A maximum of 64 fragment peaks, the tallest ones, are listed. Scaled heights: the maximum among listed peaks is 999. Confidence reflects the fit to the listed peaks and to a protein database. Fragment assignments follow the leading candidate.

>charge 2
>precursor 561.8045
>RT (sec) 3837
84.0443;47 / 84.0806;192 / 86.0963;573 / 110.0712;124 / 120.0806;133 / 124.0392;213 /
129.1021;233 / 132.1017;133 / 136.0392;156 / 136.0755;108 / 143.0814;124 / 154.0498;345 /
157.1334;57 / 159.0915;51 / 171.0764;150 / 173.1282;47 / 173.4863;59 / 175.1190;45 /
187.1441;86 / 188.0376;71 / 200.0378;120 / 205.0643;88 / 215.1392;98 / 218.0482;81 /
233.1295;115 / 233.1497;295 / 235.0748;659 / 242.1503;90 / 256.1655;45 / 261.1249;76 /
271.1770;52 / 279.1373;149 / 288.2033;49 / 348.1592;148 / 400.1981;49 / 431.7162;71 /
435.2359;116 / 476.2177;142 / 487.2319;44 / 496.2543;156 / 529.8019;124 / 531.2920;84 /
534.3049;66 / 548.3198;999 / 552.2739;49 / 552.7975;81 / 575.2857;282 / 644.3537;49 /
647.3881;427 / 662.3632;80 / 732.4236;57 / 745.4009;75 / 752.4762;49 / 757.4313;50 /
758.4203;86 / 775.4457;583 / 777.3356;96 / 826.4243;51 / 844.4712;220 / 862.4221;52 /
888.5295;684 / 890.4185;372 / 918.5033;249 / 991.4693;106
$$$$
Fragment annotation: 84.0443 = Imm-Q-NH3; 86.0963 = Imm-L/I; 132.1017 = y1; 136.0755 = Imm-Y; 171.0764 = b2-CH4SO; 235.0748 = b2; 242.1503 = internal-IQ; 261.1249 = internal-M[+15.9949]I; 271.1770 = y2-NH3; 288.2033 = y2; 348.1592 = b3; 476.2177 = b4; 496.2543 = b8 2+; 529.8019 = p-CH4SO 2+; 531.2920 = y4-NH3; 548.3198 = y4; 552.7975 = p-H2O 2+; 575.2857 = b5; 647.3881 = y5; 758.4203 = y6-NH3; 775.4457 = y6; 888.5295 = y7
Possible sequences: {"SM[+15.9949]IQVPYRL": "99%"}
Modifications: oxidation on M2
Formula: C50H83N13O14S
Error: +3.7 ppm
Explained intensity: 54%
Observed mass: 1121.594 Da
Residues the ladder does not order: S1-M2, P6-Y7

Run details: Sample source (organism): Homo sapiens. Note that the peptides were measured with no protease digestion. Run on Orbitrap Fusion, fragmented with HCD.